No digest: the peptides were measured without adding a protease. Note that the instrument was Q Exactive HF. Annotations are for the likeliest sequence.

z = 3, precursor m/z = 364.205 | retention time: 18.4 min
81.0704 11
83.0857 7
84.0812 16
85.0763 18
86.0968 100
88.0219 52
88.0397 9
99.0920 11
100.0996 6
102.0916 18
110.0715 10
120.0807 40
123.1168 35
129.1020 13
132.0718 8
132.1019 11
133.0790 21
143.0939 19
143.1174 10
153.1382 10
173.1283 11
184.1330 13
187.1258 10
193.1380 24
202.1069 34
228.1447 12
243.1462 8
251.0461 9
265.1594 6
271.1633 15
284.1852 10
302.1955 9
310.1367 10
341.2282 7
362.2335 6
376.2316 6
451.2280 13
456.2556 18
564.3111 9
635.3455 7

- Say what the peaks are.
  86.0968 imm(L/I); 88.0397 imm(D); 120.0807 imm(F); 228.1447 b2; 341.2282 b3; 451.2280 y3; 456.2556 b4; 564.3111 y4; 635.3455 y5

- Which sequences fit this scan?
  {"RAIDALREF": "99%"}

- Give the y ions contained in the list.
  y3, y4 and y5.